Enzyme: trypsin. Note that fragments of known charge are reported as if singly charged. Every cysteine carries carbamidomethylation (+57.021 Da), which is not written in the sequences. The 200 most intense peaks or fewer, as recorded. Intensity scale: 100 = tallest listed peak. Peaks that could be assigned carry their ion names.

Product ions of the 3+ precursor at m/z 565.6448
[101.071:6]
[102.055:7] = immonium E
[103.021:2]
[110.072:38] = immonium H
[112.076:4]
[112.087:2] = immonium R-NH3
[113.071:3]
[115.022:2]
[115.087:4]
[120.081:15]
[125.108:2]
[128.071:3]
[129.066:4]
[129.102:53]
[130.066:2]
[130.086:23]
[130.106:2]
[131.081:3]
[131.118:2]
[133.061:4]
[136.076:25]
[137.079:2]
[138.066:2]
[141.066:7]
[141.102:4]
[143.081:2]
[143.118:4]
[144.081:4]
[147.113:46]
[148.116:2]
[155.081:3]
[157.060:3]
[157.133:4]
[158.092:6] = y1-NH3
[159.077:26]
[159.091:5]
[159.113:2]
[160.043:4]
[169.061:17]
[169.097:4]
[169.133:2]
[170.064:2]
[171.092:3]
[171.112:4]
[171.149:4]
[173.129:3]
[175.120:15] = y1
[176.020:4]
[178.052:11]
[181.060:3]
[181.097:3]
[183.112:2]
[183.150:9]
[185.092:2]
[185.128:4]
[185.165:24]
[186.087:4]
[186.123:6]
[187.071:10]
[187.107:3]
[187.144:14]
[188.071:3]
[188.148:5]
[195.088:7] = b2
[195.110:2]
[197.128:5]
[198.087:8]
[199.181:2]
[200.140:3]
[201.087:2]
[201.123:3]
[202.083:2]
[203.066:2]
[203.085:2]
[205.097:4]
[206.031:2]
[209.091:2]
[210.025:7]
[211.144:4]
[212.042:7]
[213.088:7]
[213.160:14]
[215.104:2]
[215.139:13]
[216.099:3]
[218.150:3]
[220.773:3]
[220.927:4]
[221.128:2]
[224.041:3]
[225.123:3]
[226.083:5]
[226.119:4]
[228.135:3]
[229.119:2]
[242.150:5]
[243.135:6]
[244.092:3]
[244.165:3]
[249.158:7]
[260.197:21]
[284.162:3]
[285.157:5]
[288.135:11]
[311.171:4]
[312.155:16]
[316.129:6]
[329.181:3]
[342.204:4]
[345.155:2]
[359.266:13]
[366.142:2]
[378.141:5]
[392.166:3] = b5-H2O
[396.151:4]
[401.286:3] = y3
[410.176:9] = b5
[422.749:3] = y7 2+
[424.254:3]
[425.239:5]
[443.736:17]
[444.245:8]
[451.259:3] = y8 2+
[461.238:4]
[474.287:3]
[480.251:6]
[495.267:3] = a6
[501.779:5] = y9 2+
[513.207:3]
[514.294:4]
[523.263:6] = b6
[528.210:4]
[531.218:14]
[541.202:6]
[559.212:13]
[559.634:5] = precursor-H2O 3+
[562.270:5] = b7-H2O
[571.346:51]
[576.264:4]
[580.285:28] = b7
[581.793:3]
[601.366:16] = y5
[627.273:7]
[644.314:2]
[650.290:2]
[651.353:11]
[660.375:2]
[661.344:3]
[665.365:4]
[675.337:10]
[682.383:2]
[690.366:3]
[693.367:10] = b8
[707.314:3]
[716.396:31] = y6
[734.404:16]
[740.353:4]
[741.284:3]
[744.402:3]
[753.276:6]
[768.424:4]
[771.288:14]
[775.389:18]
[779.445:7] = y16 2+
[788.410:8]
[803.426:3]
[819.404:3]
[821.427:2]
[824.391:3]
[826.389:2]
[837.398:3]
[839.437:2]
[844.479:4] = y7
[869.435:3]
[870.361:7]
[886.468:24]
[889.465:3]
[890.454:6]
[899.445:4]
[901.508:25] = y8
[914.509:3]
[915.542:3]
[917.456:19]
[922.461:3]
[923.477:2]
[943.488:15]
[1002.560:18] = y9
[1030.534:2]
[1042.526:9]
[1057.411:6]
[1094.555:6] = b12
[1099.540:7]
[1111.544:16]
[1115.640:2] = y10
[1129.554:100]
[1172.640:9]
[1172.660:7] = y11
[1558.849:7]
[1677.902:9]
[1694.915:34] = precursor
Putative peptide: HGGSAIGLTGKDAELIR, probability 99%
Modified residues: none
Calculated mass: 1693.9111 Da
Measured neutral mass: 1693.913 Da
Order not shown by the fragments: G3-A5, A13-E14